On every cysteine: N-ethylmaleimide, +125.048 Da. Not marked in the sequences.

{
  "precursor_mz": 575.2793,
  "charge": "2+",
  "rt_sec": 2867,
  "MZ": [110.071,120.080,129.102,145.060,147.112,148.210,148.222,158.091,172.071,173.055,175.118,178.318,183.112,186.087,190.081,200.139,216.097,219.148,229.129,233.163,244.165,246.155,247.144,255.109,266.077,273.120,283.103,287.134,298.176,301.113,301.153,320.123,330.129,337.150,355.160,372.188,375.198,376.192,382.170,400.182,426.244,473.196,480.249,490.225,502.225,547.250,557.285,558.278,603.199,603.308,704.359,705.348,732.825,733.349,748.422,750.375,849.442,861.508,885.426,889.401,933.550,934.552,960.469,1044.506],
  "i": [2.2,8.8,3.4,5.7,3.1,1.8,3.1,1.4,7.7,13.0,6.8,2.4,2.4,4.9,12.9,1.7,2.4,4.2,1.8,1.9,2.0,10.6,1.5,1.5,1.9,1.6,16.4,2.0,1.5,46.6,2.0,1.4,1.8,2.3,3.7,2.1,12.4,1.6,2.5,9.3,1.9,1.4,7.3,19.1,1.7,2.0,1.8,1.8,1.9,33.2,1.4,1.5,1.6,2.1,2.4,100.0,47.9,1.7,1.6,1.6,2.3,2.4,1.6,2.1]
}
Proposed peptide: DGQVFLDEAR
Match confidence: 99%
Elemental formula: C49H76N14O18 | Calculated monoisotopic mass: 1148.5462 Da | Mass error: -1.9 ppm | Intensity explained: 79% | Bond coverage: 8 of 9 | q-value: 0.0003 | Protein: Lysophospholipase (FGENESH: predicted gene_5.359, A0A0K3CDG8) | Measured neutral mass: 1148.544 Da
Explained peaks: imm F 120.080; a(2) 145.060; y(1)-NH3 158.091; b(2) 173.055; y(1) 175.118; internal GQ 186.087; internal VF-CO 219.148; y(2)-NH3 229.129; y(2) 246.155; internal VF 247.144; a(3) 273.120; b(3)-H2O 283.103; b(3) 301.113; a(4) 372.188; y(3) 375.198; b(4)-H2O 382.170; b(4) 400.182; y(4)-NH3 473.196; y(8)-H2O^2+ 480.249; y(4) 490.225; b(5) 547.250; y(5) 603.308; y(6)-NH3 733.349; y(6) 750.375; y(7) 849.442; y(8)-NH3 960.469

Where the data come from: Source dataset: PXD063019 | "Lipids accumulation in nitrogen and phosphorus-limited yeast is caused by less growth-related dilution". Species in the dataset: Yarrowia lipolytica and Rhodotorula toruloides. Conditions of this sample: strain: IFO0880; material: cells; method: label-free data-dependent acquisition, Orbitrap Fusion Lumos. Proteins were proteolysed with trypsin. Fragmented by HCD.